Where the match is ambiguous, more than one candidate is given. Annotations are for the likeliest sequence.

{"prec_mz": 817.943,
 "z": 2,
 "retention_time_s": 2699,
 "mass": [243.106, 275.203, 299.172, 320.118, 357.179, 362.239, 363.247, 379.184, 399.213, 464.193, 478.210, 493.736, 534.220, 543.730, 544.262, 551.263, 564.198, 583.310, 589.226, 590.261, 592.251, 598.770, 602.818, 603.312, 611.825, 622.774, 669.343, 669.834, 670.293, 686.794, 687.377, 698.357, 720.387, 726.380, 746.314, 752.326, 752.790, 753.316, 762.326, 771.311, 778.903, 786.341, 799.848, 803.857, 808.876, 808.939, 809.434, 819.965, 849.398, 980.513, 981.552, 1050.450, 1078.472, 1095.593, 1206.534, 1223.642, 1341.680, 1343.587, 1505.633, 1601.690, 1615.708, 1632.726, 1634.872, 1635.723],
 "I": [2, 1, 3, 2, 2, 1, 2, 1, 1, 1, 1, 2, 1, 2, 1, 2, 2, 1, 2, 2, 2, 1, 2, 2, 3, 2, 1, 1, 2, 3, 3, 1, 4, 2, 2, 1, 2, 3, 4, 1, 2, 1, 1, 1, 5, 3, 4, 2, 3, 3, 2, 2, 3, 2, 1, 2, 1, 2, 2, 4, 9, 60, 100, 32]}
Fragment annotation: 362.239 y3, 720.387 y6, 611.825 y10 2+, 669.343 y11 2+, 602.818 y10-H2O 2+, 603.312 y10-NH3 2+, 808.939 precursor-H2O 2+, 809.434 precursor-NH3 2+, 1634.872 precursor
Potential peptides:
- ALLDQNFIKDDSKK (90%)
Modified residues: none; Monoisotopic mass: 1633.8675 Da; Backbone bonds with an ion: 4 of 13; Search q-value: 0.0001; Protein: Elongation factor Ts (tsf, A5FJI4); Residues: 286-299

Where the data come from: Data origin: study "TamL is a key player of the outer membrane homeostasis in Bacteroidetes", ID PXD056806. The analysed material came from Flavobacterium johnsoniae. Experimental condition: medium: CYE medium. Peptides were produced with trypsin as the protease. The experiment used timsTOF Pro as its mass spectrometer.